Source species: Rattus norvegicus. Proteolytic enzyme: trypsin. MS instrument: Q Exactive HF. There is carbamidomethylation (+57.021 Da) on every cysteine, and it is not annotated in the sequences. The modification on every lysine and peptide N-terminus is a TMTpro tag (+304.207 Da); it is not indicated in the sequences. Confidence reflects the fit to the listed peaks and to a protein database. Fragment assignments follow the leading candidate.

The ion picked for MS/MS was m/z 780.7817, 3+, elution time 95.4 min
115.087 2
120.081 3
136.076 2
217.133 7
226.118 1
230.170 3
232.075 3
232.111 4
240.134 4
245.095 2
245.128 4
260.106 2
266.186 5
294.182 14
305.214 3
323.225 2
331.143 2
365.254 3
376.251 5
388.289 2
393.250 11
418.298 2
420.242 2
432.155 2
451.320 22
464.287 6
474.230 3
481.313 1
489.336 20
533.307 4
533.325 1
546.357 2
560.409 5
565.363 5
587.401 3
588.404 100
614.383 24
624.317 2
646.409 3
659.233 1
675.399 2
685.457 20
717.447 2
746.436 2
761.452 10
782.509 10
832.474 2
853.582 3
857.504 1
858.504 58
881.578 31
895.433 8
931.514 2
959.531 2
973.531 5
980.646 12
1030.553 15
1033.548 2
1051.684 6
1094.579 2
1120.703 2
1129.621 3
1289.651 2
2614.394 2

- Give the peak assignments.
  * 451.320 = y1 +K
* 614.383 = y2 +Y
* 761.452 = y3 +F
* 858.504 = y4 +P
* 973.531 = y5 +D
* 1030.553 = y6 +G
* 1129.621 = y7 +V
* 1289.651 = y8 +C
* 376.251 = b1 +A
* 489.336 = b2 +L
* 588.404 = b3 +V
* 685.457 = b4 +P
* 782.509 = b5 +P
* 881.578 = b6 +V
* 980.646 = b7 +V
* 1051.684 = b8 +A
* 560.409 = a3
* 853.582 = a6
* 217.133 = internal PF-CO
* 232.075 = internal AC
* 232.111 = internal CV-CO
* 245.128 = internal PF
* 260.106 = internal CV
* 294.182 = internal VPP
* 331.143 = internal VAC
* 393.250 = internal VPPV
* 432.155 = internal CVGD
* 464.287 = internal PPVVA
* 624.317 = internal PPVVAC
* 120.081 = Imm-F
* 136.076 = Imm-Y
* 305.214 = tag ion

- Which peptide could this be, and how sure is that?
  - ALVPPVVACVGDPFYK [0.99]

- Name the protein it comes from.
  Cullin-associated NEDD8-dissociated protein 1 (Cand1, P97536), residues 519 to 534.

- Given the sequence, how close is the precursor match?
  Compared with the calculated m/z (780.7809), the error amounts to +1.0 ppm.

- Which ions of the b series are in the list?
  b1, b2, b3, b4, b5, b6, b7 and b8.